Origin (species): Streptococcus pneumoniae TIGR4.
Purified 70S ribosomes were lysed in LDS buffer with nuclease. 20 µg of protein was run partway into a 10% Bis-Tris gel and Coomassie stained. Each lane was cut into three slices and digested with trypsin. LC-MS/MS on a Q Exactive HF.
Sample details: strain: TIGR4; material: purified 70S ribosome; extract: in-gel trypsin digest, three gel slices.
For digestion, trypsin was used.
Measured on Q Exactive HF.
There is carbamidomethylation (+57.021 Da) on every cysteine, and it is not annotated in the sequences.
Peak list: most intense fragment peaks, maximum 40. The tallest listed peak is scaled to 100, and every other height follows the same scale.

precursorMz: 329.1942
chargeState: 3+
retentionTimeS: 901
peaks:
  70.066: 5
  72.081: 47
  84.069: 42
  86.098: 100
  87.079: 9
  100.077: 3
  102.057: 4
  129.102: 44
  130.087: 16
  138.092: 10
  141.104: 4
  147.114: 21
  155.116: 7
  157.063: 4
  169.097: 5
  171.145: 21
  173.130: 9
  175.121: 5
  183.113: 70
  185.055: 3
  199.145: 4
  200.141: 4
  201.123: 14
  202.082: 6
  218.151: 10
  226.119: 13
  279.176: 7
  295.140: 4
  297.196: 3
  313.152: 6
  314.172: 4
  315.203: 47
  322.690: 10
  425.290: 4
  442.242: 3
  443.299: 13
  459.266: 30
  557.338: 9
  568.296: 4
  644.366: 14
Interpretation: EVLSNKPAK
How sure: 0.99
Competing matches: nothing close
PTMs: none
Explained intensity: 61%
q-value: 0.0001
Taxon: Streptococcus pneumoniae
Measured neutral mass: 984.561 Da
Order not shown by the fragments: E1-L3
Ion assignments:
- 86.098: immonium L/I
- 72.081: immonium V
- 315.203: y3
- 129.102: y1-18
- 147.114: y1
- 130.087: y1-17
- 201.123: a2
- 644.366: y6
- 443.299: y4
- 322.690: y6^2
- 218.151: y2
- 557.338: y5
- 279.176: y5^2
- 202.082: int. SN
- 70.066: immonium P
- 169.097: int. PA
- 314.172: y6-17^2
- 200.141: y2-18
- 102.057: a1
- 425.290: y4-18
- 141.104: int. PA-28